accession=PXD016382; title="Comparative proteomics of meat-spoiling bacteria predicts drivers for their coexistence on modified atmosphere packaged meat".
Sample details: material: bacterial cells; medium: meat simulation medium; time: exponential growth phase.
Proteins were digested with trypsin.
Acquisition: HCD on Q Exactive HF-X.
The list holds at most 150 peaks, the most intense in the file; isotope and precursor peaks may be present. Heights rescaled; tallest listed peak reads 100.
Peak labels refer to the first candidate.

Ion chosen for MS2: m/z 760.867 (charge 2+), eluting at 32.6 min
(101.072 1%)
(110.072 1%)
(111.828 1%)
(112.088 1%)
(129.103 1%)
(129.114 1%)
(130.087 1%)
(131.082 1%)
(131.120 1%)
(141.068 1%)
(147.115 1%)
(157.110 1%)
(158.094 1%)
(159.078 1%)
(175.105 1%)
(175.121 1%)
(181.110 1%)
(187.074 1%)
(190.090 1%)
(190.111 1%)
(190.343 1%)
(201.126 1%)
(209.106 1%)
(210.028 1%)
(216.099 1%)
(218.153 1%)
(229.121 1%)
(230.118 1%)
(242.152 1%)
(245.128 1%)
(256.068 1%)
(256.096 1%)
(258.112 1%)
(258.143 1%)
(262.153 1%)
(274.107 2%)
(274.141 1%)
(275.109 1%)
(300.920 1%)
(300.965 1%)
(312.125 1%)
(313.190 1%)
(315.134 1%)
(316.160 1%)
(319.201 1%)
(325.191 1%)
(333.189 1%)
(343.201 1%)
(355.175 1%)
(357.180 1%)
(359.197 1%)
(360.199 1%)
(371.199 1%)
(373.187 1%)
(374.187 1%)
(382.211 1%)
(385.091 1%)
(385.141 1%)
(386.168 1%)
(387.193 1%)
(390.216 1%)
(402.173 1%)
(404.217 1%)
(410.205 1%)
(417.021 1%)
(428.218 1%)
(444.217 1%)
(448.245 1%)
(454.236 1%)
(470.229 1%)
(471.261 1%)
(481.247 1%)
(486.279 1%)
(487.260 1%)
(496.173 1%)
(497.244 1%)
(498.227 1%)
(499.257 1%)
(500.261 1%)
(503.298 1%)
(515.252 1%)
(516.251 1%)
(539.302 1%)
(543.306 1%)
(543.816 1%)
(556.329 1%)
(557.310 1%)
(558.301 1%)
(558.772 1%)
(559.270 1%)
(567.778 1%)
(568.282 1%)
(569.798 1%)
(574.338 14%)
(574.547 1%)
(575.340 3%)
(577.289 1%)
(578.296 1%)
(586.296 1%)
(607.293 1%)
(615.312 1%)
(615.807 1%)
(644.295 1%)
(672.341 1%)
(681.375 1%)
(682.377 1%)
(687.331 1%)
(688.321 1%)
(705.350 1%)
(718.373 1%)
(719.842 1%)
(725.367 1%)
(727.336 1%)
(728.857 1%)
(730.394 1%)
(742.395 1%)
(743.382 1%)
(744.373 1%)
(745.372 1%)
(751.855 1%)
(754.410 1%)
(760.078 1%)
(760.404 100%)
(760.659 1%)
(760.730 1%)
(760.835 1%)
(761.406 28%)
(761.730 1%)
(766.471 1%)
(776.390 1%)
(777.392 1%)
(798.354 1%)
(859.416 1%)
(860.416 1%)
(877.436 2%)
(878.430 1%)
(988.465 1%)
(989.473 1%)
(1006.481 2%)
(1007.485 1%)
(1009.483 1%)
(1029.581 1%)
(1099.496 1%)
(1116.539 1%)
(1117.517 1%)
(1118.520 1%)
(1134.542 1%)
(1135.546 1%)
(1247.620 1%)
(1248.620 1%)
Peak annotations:
y_1	147.115
y_2	218.153
y_3	319.201
y_4	448.245
y_5	577.289
y_6	705.350
y_7	776.390
y_8	877.436
y_9	1006.481
y_10	1134.542
y_10(2+)	567.778
y_11	1247.620
b_2	159.078
b_3	274.107
b_4	387.193
b_5	515.252
b_6	644.295
y_1-18	129.103
y_1-17	130.087
y_2-17	201.126
y_6-17	688.321
y_9-18	988.465
y_10-18	1116.539
y_10-17	1117.517
y_10-18(2+)	558.772
y_11-18(2+)	615.312
y_11-17(2+)	615.807
b_2-18	141.068
b_3-18	256.096
b_5-18	497.244
b_5-17	498.227
b_7-18	727.336
a_2	131.082
a_4	359.197
a_5	487.260
precursor-18(2+)	751.855
int. DLQ	357.180
int. LQE	371.199
int. SDLQ	444.217
imm(Q)	101.072
b_3+i	275.109
a_4+i	360.199
b_5+i	516.251
y_10-18(2+)+i	559.270
y_10(2+)+i	568.282
y_5+i	578.296
y_7+i	777.392
y_9-18+i	989.473
y_9+i	1007.485
y_10-17+i	1118.520
y_10+i	1135.546
y_11+i	1248.620
Call: ASDLQETAQEETAK [confident, 99%]
Explained intensity: 11% | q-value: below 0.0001 | Neutral mass: 1519.719 Da | Stretches of unproven order: A1-S2